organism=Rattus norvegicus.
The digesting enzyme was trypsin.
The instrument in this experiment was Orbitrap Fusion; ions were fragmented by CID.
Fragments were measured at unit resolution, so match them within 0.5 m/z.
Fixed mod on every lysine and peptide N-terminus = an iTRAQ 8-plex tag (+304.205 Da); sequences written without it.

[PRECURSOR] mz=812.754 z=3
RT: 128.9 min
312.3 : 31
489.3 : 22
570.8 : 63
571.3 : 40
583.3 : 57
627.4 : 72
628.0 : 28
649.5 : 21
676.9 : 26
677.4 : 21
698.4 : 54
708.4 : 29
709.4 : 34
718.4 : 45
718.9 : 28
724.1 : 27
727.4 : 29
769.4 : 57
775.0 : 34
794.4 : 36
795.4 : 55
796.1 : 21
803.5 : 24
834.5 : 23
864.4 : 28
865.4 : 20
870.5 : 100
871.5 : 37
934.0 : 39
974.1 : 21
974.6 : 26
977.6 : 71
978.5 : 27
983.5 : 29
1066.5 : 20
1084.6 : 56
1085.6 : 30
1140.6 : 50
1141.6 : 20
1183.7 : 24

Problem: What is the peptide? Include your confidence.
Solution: DGSSGGVIYLVTITADGVDHR (0.99)

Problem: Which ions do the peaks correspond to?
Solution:
y2 312.3
b8++ 489.3
y5 583.3
b10++ 627.4
b11++ 676.9
y6 698.4
b5 708.4
b12-H2O++ 718.4
b12++ 727.4
y7 769.4
b13-H2O++ 775.0
b14++ 834.5
b7 864.4
b7 iso1 865.4
y8 870.5
y8 iso1 871.5
b8 977.6
b8 iso1 978.5
y9 983.5
y10-H2O 1066.5
y10 1084.6
y10 iso1 1085.6
b9 1140.6
b9 iso1 1141.6
y11 1183.7

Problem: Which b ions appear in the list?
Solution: b5, b7, b8, b9, b10, b11, b12 and b14.

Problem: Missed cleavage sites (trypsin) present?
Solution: Zero missed sites.

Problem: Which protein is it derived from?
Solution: Proteasome subunit beta type-9 (Psmb9, P28077), residues 186 to 206.